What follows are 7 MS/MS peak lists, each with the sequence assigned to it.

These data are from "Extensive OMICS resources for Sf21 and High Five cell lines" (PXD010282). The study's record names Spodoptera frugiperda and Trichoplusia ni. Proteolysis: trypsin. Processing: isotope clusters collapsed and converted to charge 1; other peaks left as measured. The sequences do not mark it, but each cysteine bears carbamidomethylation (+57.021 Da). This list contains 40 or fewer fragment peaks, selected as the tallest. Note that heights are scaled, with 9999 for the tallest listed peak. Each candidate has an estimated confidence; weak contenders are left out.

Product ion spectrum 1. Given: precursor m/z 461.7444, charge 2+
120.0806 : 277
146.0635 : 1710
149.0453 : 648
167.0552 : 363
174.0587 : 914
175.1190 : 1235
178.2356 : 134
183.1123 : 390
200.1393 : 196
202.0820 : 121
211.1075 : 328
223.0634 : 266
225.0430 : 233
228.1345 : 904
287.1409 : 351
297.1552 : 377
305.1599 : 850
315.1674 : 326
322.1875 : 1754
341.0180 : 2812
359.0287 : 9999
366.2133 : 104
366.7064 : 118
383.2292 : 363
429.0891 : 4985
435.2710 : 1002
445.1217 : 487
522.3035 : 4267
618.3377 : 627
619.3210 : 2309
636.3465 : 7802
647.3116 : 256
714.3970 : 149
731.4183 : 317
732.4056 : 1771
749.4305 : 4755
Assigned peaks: Imm-F = 120.0806 | a1 = 146.0635 | b1 = 174.0587 | y1 = 175.1190 | int LN-28 = 200.1393 | int NS = 202.0820 | int LN = 228.1345 | b2 = 287.1409 | int LNS-18 = 297.1552 | y2-17 = 305.1599 | int LNS = 315.1674 | y2 = 322.1875 | y6-18(2+) = 366.2133 | y6-17(2+) = 366.7064 | y3 = 435.2710 | y4 = 522.3035 | y5-18 = 618.3377 | y5-17 = 619.3210 | y5 = 636.3465 | y6-18 = 731.4183 | y6-17 = 732.4056 | y6 = 749.4305
Sequence: (ac)-MLNSIFR
P(correct): 99%
Formula: C41H67N11O11S
Intensity explained: 60%
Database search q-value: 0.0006

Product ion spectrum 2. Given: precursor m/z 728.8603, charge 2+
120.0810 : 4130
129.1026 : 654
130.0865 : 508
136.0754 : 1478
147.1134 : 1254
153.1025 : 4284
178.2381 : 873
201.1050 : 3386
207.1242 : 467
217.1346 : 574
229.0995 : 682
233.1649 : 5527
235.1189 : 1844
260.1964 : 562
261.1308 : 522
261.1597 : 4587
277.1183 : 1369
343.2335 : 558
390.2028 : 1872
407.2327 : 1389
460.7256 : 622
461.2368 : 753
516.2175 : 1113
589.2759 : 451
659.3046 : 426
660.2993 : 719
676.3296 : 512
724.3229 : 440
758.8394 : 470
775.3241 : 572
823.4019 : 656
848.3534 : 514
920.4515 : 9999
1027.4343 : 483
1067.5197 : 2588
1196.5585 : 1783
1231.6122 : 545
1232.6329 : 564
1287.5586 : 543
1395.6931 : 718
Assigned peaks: Imm-F = 120.0810 | y1-18 = 129.1026 | y1-17 = 130.0865 | y1 = 147.1134 | a2 = 233.1649 | b2 = 261.1597 | int FE = 277.1183 | b3 = 390.2028 | y8(2+) = 460.7256 | y4 = 461.2368 | y6-17 = 659.3046 | int PFNTEA = 660.2993 | y6 = 676.3296 | y7 = 823.4019 | y8 = 920.4515 | y9 = 1067.5197 | b10 = 1196.5585
Sequence: LFEFPFNTEANK
P(correct): 99%
Formula: C69H97N15O20
Intensity explained: 62%
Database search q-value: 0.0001
Species: Trichoplusia ni

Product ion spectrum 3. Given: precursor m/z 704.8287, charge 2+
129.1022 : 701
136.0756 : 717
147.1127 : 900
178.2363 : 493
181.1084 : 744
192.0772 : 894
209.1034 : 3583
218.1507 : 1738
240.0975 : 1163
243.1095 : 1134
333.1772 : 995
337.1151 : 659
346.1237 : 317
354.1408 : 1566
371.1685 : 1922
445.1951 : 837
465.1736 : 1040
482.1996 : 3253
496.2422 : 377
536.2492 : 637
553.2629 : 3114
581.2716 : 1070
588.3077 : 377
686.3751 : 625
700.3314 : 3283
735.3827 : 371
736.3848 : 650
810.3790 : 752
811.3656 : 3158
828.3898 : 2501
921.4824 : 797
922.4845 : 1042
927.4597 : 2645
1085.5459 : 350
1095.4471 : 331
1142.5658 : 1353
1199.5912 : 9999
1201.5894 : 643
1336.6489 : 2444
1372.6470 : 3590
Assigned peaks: y1-18 = 129.1022 | Imm-Y = 136.0756 | y1 = 147.1127 | y2 = 218.1507 | b2 = 240.0975 | int QN = 243.1095 | y3 = 333.1772 | b3-17 = 337.1151 | b3 = 354.1408 | int QNQ = 371.1685 | b4-17 = 465.1736 | b4 = 482.1996 | y4 = 496.2422 | y5 = 553.2629 | b5 = 581.2716 | y6 = 700.3314 | y7-18 = 810.3790 | y7-17 = 811.3656 | y7 = 828.3898 | y8 = 927.4597
Sequence: (pyro)-QQNQVQFGYDAK
P(correct): 99%
Formula: C62H89N17O21
Intensity explained: 52%
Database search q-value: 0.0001
Species: Trichoplusia ni

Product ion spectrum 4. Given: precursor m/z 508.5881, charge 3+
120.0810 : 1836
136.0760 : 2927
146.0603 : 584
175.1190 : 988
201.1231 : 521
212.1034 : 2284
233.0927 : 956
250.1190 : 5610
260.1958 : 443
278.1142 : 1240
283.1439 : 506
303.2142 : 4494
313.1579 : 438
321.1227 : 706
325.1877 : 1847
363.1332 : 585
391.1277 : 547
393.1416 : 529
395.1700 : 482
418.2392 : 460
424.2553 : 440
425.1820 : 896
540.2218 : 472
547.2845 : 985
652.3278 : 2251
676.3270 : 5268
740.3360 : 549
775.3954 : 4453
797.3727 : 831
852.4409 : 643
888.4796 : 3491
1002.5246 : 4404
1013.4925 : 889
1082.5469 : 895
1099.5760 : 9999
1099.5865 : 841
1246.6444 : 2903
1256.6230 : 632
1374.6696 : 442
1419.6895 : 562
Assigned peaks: Imm-F = 120.0810 | Imm-Y = 136.0760 | y1 = 175.1190 | int PN = 212.1034 | a2 = 250.1190 | b2 = 278.1142 | y2 = 303.2142 | int PNL = 325.1877 | y3 = 418.2392 | int PNLV = 424.2553 | b3 = 425.1820 | y4 = 547.2845 | y5 = 676.3270 | y6 = 775.3954 | y7 = 888.4796 | y8 = 1002.5246 | y9-17 = 1082.5469 | y9 = 1099.5760 | y10 = 1246.6444
Sequence: NYFPNLVEEDKR
P(correct): 99%
Formula: C68H102N18O22
Intensity explained: 79%
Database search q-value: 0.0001

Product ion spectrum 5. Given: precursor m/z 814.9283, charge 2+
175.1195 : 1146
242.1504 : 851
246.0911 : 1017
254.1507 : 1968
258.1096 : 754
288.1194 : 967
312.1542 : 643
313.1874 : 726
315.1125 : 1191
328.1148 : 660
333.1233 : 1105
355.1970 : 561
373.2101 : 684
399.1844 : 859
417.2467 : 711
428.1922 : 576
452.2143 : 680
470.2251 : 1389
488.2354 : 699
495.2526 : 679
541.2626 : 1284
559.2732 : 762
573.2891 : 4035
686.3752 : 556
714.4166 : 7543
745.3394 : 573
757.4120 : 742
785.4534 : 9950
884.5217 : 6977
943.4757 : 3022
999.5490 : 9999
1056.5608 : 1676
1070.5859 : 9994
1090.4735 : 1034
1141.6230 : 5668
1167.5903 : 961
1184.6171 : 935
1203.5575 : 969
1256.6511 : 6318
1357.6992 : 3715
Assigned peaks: y1 = 175.1195 | b3-18 = 254.1507 | int DAA = 258.1096 | int TDA = 288.1194 | b4-18 = 355.1970 | b4 = 373.2101 | y3 = 417.2467 | b5-18 = 470.2251 | b5 = 488.2354 | b6-18 = 541.2626 | b6 = 559.2732 | y6 = 714.4166 | b8 = 745.3394 | y7 = 785.4534 | y8 = 884.5217 | y9 = 999.5490 | y10 = 1070.5859 | y11 = 1141.6230 | y12 = 1256.6511 | y13 = 1357.6992
Sequence: ASLTDAADVAPTVLER
P(correct): 99%
Formula: C69H117N19O26
Intensity explained: 76%
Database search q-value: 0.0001
Species: Trichoplusia ni

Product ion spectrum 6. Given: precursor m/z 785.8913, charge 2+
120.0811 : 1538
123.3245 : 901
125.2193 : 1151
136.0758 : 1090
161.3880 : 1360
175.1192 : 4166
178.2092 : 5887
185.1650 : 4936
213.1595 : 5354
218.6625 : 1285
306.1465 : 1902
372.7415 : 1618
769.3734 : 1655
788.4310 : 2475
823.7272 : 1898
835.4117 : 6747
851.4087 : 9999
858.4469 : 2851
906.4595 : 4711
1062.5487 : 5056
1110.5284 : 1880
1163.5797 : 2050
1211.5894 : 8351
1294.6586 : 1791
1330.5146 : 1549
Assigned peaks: Imm-F = 120.0811 | y1 = 175.1192 | a2 = 185.1650 | b2 = 213.1595 | int TGF = 306.1465 | y7 = 835.4117 | y8 = 906.4595 | y11 = 1211.5894
Sequence: VLM(ox)TGFAPFGMIDR
P(correct): 90%
Formula: C71H111N17O19S2
Intensity explained: 46%
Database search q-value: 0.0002
Species: Trichoplusia ni

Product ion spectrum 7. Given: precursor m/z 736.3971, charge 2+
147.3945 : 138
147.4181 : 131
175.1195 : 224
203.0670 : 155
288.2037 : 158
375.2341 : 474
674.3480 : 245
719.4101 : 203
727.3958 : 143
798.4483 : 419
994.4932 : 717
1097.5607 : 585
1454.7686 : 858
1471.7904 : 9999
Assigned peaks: y1 = 175.1195 | y2 = 288.2037 | y3 = 375.2341 | y6 = 674.3480 | parent-18(2+) = 727.3958 | b8 = 798.4483 | b11 = 1097.5607 | parent = 1471.7904
Sequence: RAALSGLEPSDSIR
P(correct): 90%
Formula: C61H106N20O22
Intensity explained: 85%
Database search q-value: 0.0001